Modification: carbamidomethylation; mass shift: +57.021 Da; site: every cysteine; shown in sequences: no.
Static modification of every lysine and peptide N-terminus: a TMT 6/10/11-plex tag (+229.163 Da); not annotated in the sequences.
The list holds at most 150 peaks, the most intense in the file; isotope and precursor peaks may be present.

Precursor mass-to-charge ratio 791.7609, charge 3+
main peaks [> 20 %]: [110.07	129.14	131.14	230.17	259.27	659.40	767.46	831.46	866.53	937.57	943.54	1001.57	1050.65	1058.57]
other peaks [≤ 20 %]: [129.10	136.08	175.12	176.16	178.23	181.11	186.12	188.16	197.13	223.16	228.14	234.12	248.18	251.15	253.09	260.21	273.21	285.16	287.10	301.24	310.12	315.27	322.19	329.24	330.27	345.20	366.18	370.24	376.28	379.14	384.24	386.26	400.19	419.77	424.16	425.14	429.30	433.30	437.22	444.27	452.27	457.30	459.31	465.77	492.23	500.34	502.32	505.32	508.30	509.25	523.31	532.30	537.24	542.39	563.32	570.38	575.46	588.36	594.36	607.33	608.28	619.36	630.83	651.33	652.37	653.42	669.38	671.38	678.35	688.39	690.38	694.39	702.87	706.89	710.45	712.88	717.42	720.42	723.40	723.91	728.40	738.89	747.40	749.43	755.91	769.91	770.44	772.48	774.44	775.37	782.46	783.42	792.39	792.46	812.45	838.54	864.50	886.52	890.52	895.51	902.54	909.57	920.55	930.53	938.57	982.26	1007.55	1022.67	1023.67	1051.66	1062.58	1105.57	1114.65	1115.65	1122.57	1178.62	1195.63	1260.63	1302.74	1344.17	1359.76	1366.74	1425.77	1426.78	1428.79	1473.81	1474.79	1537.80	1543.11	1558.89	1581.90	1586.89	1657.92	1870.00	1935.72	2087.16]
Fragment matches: 110.07 [imm. H], 129.14 [tag reporter], 131.14 [tag reporter], 228.14 [internal GVA], 230.17 [intact tag], 285.16 [internal GNI], 287.10 [internal DGN], 301.24 [a(1)], 310.12 [internal HDG], 322.19 [internal ALH], 329.24 [b(1)], 366.18 [internal LHD], 376.28 [y(1)], 400.19 [internal DGNI], 424.16 [internal HDGN], 429.30 [a(2)], 437.22 [internal ALHD], 457.30 [b(2)], 459.31 [y(2)-CH4SO], 523.31 [y(2)], 542.39 [a(3)], 570.38 [b(3)], 588.36 [y(3)-CH4SO], 653.42 [b(4)-CH4SO], 659.40 [y(4)-CH4SO], 678.35 [y(10)-NH3(2+)], 710.45 [b(5)-CH4SO], 717.42 [b(4)], 723.40 [y(4)], 767.46 [b(6)-CH4SO], 770.44 [precursor-CH4SO(3+)], 772.48 [y(5)-CH4SO], 774.44 [b(5)], 831.46 [b(6)], 866.53 [b(7)-CH4SO], 886.52 [y(6)-CH4SO], 902.54 [a(7)], 930.53 [b(7)], 937.57 [b(8)-CH4SO], 938.57 [b(8)-CH4SO isotope], 943.54 [y(7)-CH4SO], 1001.57 [b(8)], 1007.55 [y(7)], 1050.65 [b(9)-CH4SO], 1051.66 [b(9)-CH4SO isotope], 1058.57 [y(8)-CH4SO], 1114.65 [b(9)], 1115.65 [b(9) isotope], 1122.57 [y(8)], 1195.63 [y(9)-CH4SO], 1302.74 [b(11)-CH4SO], 1359.76 [b(12)-CH4SO], 1366.74 [b(11)], 1473.81 [b(13)-CH4SO], 1537.80 [b(13)], 1586.89 [b(14)-CH4SO], 1657.92 [b(15)-CH4SO]
Candidates, best first: {"VQLM(+15.99)GGVALHDGNIAEM(+15.99)K": "99%"}
Calculated monoisotopic mass: 2372.2598 Da
Matched intensity: 67%
Bond coverage: 15 of 17
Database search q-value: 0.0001
Protein match: Protein translocase subunit SecA (secA, P28366)
Location: 84-101
Protein's organism: Bacillus subtilis
Order taken from the database: G12-N13, A15-E16

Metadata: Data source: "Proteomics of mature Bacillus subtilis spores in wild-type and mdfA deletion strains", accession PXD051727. Species sampled: Bacillus subtilis PY79. Recorded for this sample: strain: PY79; material: mature spores; extract: high pH reversed-phase peptide fraction; fraction: 4. The protease here was trypsin. Recorded on Orbitrap Fusion.